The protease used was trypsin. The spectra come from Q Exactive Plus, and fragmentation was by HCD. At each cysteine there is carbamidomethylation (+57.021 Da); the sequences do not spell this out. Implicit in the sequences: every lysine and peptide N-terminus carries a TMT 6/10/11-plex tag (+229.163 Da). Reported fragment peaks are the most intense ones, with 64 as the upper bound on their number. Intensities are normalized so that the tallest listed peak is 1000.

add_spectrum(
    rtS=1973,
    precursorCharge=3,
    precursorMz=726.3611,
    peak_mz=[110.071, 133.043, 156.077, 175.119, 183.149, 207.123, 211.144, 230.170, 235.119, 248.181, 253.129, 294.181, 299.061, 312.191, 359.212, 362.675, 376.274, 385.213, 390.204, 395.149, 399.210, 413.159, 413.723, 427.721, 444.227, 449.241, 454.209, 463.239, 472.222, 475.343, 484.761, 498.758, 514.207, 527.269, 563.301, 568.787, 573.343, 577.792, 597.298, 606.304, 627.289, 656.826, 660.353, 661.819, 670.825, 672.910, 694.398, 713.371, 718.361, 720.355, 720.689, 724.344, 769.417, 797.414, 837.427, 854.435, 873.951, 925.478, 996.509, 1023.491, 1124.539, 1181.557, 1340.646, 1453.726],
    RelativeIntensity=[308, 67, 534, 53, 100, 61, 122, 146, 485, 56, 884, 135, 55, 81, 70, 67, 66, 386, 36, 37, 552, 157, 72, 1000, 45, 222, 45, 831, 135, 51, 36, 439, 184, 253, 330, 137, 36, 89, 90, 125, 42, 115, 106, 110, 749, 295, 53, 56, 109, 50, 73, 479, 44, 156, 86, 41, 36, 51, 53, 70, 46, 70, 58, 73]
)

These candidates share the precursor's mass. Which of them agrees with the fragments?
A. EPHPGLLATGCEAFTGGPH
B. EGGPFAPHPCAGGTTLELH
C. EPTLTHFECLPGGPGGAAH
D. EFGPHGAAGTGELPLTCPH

D fits best. Matched b and y ion counts: 3 for A, 3 for B, 3 for C and 28 for D.

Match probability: 99%
Peak assignments: 427.721 -> b6(2+), 253.129 -> y2, 463.239 -> b7(2+), 670.825 -> b12(2+), 399.210 -> b5(2+), 156.077 -> y1, 235.119 -> y2-18, 724.344 -> y6, 498.758 -> b8(2+), 563.301 -> b3, 110.071 -> imm. H, 527.269 -> b9(2+), 514.207 -> y4, 413.159 -> y3, 797.414 -> b5, 230.170 -> whole tag, 568.787 -> b10-18(2+), 472.222 -> int(PLTC), 294.181 -> int(PLT-18), 606.304 -> b11(2+), 211.144 -> int(LP), 661.819 -> b12-18(2+), 718.361 -> b13-18(2+), 660.353 -> b4, 183.149 -> int(LP-28), 597.298 -> b11-18(2+), 577.792 -> b10(2+), 837.427 -> y7, 312.191 -> int(PLT), 1453.726 -> b13, 720.689 -> precursor-17(3+), 1023.491 -> y9, 1181.557 -> y11, 359.212 -> b1, 362.675 -> y6(2+), 133.043 -> imm. C(cam), 1340.646 -> b12, 996.509 -> b8, 925.478 -> b7, 720.355 -> precursor-18(3+), 1124.539 -> y10, 769.417 -> a5, 627.289 -> y5, 854.435 -> b6, 395.149 -> y3-18, 873.951 -> b16-18(2+), 390.204 -> b5-18(2+)